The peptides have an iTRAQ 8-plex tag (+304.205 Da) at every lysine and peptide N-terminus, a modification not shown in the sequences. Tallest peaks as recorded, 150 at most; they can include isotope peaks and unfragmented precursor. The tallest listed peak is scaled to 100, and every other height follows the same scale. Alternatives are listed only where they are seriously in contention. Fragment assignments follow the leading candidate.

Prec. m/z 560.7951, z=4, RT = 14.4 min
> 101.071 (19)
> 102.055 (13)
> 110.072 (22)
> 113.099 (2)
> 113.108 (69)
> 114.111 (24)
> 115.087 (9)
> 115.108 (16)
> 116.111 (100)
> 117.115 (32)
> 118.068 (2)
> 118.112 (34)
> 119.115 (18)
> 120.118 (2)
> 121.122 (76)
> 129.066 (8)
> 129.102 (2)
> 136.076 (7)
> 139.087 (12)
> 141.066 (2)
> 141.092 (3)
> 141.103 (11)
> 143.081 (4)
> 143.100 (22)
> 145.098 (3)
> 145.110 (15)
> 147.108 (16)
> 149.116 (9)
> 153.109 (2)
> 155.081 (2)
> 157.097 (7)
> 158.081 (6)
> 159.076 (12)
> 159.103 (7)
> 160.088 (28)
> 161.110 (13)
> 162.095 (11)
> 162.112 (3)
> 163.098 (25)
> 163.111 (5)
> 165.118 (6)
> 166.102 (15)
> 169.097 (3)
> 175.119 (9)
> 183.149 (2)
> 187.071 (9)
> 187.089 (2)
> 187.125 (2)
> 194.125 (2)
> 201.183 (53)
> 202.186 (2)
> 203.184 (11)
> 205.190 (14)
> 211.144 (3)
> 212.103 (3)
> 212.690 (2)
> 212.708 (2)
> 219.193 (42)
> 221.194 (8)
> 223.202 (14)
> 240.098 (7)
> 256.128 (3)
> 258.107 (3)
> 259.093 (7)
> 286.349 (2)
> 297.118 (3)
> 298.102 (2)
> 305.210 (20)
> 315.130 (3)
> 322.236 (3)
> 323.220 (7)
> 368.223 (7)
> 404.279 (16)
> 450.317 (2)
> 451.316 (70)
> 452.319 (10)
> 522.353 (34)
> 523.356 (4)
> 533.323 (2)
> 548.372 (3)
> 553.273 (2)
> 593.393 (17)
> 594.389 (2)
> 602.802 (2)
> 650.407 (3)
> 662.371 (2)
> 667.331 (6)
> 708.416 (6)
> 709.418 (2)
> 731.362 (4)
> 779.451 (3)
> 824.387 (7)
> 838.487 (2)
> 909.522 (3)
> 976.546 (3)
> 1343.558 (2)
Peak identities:
y1: 451.316
y2: 522.353
y3: 593.393
y4: 708.416
y5: 779.451
b1: 404.279
b2: 533.323
b3: 662.371
b7 2+: 553.273
b8 2+: 602.802
b9 2+: 667.331
b10 2+: 731.362
b12 2+: 824.387
internal ADA: 258.107
internal QAD: 315.130
immonium Q: 101.071
immonium E: 102.055
cleaved tag: 305.210
tag reporter: 113.108
tag reporter: 114.111
tag reporter: 115.108
tag reporter: 116.111
tag reporter: 117.115
tag reporter: 118.112
tag reporter: 119.115
tag reporter: 120.118
tag reporter: 121.122
y1 isotope: 452.319
y2 isotope: 523.356
y4 isotope: 709.418
Ranking: {"VEEDRDGVEQADAAK": "secure"}
Mods: only the fixed ones
Theoretical neutral mass: 2239.1542 Da
Explained intensity: 53%
Bonds covered: 11 of 14
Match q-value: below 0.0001
Observed mass: 2239.151 Da
Residues whose order the peaks leave open: D4-G7

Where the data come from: Organism(s): Acanthochromis polyacanthus. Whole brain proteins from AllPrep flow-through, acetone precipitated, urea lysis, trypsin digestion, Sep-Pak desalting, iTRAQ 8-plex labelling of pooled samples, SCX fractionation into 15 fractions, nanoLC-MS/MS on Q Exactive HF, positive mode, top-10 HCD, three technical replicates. The sample: material: whole brain; time: juvenile, 5 weeks old; extract: protein, tryptic peptides, SCX fractionated; mixed channels: control and elevated CO2 (short-term, long-term, inter-generational) for sensitive and tolerant parental phenotypes. The peptides come from proteins digested with trypsin. Instrument = Q Exactive HF.